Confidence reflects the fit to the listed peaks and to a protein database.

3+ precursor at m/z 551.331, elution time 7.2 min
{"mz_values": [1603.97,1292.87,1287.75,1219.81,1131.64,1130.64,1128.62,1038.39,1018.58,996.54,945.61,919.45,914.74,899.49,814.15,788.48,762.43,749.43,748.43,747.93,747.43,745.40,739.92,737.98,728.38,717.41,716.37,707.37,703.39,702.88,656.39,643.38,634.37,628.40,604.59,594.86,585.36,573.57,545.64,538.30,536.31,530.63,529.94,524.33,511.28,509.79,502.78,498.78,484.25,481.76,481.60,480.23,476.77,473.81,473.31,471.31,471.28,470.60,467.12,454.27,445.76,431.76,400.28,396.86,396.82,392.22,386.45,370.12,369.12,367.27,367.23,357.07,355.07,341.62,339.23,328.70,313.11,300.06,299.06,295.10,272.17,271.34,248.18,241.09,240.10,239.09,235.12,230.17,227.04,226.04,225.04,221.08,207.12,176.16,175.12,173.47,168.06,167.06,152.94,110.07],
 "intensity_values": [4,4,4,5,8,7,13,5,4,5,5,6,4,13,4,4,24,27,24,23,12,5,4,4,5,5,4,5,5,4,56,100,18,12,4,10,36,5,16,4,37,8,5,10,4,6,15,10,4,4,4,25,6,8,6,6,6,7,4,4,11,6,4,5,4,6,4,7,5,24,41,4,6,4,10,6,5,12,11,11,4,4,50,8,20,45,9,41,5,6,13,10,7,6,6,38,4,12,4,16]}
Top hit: [TMT6plex]-HPGGEPDK[TMT6plex]K[TMT6plex]
Reliability: leaning, 70%
Precursor neutral mass: 1650.971 Da
Fragment assignments: 110.07 = immonium H | 230.17 = cleaved tag | 339.23 = a(1)+ | 367.23 = b(1)+ | 367.27 = y(2)++ | 473.31 = y(4)++ | 594.86 = y(7)++ | 634.37 = y(8)-H2O++ | 643.38 = y(8)++ | 707.37 = b(5)+ | 919.45 = b(7)+ | 945.61 = y(4)+

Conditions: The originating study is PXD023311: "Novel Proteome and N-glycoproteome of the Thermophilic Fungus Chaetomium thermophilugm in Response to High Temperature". Taxonomy: Thermochaetoides thermophila. The sample: strain: CGMCC 3.17990; material: mycelium; medium: CCM medium; time: 3 days growth; temperature: 30, 50 and 55 °C mixed in one TMT set; fraction: 15. Peptides were generated by digestion with trypsin. Spectra from Q Exactive Plus, fragmentation method HCD.